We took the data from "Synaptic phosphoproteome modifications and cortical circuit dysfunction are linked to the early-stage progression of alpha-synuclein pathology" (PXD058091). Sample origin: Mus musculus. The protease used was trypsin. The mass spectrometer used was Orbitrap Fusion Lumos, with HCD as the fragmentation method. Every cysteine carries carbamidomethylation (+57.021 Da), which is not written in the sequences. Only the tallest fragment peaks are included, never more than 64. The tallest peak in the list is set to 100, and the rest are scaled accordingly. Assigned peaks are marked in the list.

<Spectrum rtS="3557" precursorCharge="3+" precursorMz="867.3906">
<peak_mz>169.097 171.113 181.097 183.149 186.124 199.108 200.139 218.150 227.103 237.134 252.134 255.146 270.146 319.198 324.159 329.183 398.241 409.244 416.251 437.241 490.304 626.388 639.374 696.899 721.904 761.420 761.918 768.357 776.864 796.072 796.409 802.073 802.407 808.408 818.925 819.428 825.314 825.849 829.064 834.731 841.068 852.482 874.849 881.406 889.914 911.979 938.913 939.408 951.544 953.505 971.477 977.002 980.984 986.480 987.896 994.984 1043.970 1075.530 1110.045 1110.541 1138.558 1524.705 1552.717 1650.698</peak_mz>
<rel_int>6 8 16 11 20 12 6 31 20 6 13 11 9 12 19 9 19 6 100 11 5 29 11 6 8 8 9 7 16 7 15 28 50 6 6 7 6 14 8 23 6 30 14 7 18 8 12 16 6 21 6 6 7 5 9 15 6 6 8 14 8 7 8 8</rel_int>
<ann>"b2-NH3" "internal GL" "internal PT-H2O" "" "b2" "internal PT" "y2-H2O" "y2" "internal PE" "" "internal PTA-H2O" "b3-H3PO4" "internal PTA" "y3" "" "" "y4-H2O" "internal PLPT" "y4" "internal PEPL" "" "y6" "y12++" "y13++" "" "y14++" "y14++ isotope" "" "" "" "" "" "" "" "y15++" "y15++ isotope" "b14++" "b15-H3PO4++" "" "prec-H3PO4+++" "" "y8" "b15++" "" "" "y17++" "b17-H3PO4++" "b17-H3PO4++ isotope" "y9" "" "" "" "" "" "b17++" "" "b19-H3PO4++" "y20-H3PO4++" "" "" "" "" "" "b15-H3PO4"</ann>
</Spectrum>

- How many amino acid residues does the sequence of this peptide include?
  23 amino acid residues.

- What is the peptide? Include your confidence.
  KGS[Phospho]S[Phospho]EESVDEDRGLVPEPLPTAK, fairly high, 95%

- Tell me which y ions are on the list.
  y2, y3, y4, y6, y8, y9, y12, y13, y14, y15 and y17.

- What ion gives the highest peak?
  m/z 416.251: y4, the last 4 residues (PTAK), charge 1+.